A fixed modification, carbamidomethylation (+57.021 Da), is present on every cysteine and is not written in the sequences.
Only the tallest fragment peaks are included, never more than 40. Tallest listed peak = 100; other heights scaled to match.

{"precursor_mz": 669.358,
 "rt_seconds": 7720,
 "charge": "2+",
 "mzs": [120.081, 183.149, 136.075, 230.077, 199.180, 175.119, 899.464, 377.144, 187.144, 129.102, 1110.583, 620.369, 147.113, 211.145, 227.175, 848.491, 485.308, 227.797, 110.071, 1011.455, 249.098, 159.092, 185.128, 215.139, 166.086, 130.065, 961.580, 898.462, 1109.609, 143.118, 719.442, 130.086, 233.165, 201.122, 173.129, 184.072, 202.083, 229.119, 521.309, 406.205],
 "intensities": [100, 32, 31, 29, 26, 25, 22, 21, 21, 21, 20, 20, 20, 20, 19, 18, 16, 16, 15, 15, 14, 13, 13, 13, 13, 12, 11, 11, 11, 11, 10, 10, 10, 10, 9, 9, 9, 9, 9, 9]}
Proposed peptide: NDFLEVVNFLK [very strong]
Matched intensity: 39%
Protein match: Protein-associating with the carboxyl-terminal domain of ezrin (Scyl3, Q9DBQ7)
Protein positions: 247-257
Species: Mus musculus
Neutral mass: 1336.701 Da
Order taken from the database: N1-D2, N8-L10
Peak annotations:
imm F 120.081
y1-H2O 129.102
y1-NH3 130.086
y1 147.113
a2 202.083
b2 230.077
b3 377.144
y4 521.309
y5 620.369
y6 719.442
y7 848.491
y8 961.580

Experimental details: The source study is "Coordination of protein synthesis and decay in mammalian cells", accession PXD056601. The sample comes from Mus musculus. The proteins were cleaved with trypsin. How were the spectra acquired? On Orbitrap Exploris 480, using HCD.